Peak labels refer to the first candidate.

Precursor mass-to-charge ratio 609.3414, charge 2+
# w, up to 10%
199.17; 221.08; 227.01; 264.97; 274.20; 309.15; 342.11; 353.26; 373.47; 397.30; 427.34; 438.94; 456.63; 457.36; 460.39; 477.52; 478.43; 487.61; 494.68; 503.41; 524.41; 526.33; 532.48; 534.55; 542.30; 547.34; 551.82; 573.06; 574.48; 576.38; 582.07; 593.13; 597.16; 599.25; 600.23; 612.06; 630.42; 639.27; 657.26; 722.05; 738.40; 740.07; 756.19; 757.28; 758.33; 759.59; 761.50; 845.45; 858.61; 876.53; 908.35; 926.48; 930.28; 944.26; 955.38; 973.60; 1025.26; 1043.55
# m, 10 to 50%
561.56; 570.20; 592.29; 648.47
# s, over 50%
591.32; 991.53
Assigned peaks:
m/z 274.20: y2+
m/z 373.47: y3+
m/z 460.39: y4+
m/z 561.56: y5+
m/z 648.47: y6+
m/z 761.50: y7+
m/z 876.53: y8+
m/z 991.53: y9+
m/z 227.01: b2+
m/z 457.36: b4+
m/z 570.20: b5+
m/z 657.26: b6+
m/z 758.33: b7+
m/z 1043.55: b10+
m/z 973.60: y9-H2O+
m/z 199.17: a2+
m/z 542.30: a5+
Peptide call: LIDDLSTSVVR
Match confidence: 99%
Molecular formula: C52H92N14O19; Theoretical neutral mass: 1216.6663 Da; Matched intensity: 49%; Bonds covered: 9 of 10; Observed mass: 1216.668 Da; Order taken from the database: none

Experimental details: The study covers Acetobacterium wieringae and Anaerotignum neopropionicum DSM 3847. Sample conditions: strain: Acetobacterium wieringae strain JM + Anaerotignum neopropionicum DSM 3847; material: cell pellet; treatment: carbon monoxide with 20 mM acetate; medium: basal medium with 1 mM formate, 0.1 g/L yeast extract, 20 mM acetate, CO/N2/CO2 (50:30:20) headspace; time: day 4; extract: SDS lysate, in-gel trypsin digest; fraction: gel slice 1. Proteolytic enzyme: trypsin. Instrument = LTQ Orbitrap; fragmentation = CID. Fragment masses are of low resolution, good to about 0.5 m/z.